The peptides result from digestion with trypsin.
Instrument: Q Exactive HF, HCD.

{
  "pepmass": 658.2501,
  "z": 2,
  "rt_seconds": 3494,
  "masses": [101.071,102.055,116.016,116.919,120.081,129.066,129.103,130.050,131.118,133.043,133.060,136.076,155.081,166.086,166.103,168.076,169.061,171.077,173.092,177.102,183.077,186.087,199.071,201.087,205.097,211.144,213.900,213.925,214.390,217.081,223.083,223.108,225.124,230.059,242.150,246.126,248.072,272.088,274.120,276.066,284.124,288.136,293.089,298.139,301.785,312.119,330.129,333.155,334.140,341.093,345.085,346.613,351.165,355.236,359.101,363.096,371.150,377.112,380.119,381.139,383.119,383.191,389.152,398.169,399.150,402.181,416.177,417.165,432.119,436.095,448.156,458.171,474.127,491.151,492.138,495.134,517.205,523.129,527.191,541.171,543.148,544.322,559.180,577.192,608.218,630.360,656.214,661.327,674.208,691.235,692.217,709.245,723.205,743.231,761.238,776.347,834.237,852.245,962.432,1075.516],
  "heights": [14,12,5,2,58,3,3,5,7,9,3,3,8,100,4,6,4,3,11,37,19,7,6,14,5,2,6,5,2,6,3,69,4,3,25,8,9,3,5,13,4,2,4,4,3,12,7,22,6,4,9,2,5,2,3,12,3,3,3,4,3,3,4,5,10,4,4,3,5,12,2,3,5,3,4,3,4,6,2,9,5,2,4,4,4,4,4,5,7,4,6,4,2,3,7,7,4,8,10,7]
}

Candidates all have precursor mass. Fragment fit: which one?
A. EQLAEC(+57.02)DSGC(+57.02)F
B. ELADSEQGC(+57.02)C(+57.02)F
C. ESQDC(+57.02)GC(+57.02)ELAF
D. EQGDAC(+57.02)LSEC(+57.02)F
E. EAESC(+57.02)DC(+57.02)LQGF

Choice E (EAESC(+57.02)DC(+57.02)LQGF).

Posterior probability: 0.99
Assigned peaks:
y(1)	166.086
y(2)	223.108
immonium F	120.081
int. LQ	242.150
y(3)-H2O	333.155
b(2)-H2O	183.077
b(2)	201.087
immonium Q	101.071
int. C(+57.02)D	276.066
b(3)-H2O	312.119
a(1)	102.055
int. SC(+57.02)D	363.096
int. C(+57.02)DC(+57.02)	436.095
a(2)	173.092
b(4)-H2O	399.150
int. SC(+57.02)D-H2O	345.085
int. SC(+57.02)	248.072
immonium C(cam)	133.043
b(7)	852.245
int. C(+57.02)L-CO	246.126
int. QG	186.087
b(6)-H2O	674.208
b(3)	330.129
int. ES	217.081
int. SC(+57.02)DC(+57.02)	523.129
int. ES-H2O	199.071
y(3)-NH3	334.140
b(6)	692.217
int. C(+57.02)L	274.120
y(2)-H2O	205.097
y(3)	351.165
b(5)-H2O	559.180
b(7)-H2O	834.237
int. C(+57.02)LQ	402.181
int. DC(+57.02)LQ	517.205
int. ESC(+57.02)D	492.138
b(5)	577.192
b(4)	417.165
int. ESC(+57.02)-H2O	359.101
int. SC(+57.02)-H2O	230.059
int. ESC(+57.02)	377.112